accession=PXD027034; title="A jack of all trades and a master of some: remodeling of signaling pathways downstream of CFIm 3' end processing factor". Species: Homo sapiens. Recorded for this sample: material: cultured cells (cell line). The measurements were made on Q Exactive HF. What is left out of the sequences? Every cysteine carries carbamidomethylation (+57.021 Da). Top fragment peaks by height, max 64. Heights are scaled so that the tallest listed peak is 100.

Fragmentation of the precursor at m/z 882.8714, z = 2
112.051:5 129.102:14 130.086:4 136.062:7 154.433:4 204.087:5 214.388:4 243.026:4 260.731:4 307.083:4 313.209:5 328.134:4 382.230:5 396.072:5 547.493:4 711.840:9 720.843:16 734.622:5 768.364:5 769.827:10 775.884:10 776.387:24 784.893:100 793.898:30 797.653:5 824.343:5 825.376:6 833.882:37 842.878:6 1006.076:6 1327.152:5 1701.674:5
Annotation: nothing assigned
ID: no peptide assigned
Observed mass: 1763.728 Da